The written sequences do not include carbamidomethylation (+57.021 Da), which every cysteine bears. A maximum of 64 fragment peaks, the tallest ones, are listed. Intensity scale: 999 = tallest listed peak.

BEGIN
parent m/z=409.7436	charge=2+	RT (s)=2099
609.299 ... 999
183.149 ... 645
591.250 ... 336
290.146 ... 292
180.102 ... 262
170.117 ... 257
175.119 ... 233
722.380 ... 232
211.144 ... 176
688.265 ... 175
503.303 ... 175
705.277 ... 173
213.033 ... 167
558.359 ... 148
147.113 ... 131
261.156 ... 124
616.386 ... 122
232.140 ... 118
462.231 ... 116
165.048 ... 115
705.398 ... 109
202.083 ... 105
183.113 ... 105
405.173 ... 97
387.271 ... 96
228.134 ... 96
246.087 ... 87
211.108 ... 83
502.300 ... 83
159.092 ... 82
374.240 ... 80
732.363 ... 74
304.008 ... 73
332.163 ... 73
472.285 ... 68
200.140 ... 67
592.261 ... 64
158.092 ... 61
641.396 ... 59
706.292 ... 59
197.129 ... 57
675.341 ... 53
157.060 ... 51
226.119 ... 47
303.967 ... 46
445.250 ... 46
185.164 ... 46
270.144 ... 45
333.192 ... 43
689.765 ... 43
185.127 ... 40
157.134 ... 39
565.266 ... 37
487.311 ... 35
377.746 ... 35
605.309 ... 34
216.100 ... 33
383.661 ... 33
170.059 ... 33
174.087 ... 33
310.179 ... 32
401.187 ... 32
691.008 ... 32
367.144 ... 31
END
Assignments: 147.113 y1 +K, 261.156 y2 +N, 374.240 y3 +I, 558.359 y5 +AL, 705.398 y6 +M(+15.99), 332.163 b3 +IM(+15.99)A, 445.250 b4 +L, 641.396 y6-CH4SO, 197.129 b2-CH4SO, 377.746 parent-CH4SO++
Sequences that fit:
- IM(+15.99)ALINK - 90%
Formula: C36H67N9O10S | Calculated monoisotopic mass: 817.4732 Da | Mass error: -0.6 ppm | Matched intensity: 11% | Cleavages seen: 6 of 6 | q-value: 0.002 | Residues whose order the peaks leave open: none

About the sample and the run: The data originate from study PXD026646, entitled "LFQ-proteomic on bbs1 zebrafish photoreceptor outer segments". In terms of species, the sample is from Danio rerio. The proteins underwent trypsin digestion. Note that the data were acquired on Q Exactive HF with HCD fragmentation.